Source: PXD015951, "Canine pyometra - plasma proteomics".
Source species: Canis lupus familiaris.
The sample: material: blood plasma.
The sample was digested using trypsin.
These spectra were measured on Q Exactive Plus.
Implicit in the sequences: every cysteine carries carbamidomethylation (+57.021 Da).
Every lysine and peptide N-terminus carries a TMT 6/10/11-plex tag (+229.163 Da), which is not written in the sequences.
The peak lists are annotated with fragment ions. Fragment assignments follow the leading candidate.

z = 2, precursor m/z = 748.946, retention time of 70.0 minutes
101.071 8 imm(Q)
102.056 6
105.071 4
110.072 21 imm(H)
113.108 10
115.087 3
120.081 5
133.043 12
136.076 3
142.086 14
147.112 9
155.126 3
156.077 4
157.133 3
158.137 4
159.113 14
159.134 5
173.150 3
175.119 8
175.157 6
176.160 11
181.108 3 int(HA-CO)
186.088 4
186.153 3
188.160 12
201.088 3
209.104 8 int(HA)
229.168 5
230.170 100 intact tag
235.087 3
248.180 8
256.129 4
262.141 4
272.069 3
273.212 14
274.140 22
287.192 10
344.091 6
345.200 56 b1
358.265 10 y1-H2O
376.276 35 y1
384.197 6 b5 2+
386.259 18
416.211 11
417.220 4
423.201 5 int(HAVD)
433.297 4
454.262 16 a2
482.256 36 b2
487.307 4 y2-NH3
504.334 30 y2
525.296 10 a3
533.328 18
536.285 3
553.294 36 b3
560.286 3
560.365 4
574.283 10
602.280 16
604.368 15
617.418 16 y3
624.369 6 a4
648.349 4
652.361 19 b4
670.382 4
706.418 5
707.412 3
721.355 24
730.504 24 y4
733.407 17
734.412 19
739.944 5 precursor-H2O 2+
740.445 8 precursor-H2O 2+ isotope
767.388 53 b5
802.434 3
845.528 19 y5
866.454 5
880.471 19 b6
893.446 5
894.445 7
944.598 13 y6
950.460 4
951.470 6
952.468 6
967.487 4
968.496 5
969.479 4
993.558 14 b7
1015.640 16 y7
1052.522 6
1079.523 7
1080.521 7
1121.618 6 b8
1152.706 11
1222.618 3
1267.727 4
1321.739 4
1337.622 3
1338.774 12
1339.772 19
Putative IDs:
* DHAVDLIQK [0.99]
Intensity explained: 53% | Backbone bonds with an ion: 8 of 8 | Neutral mass: 1495.877 Da | Stretches of unproven order: none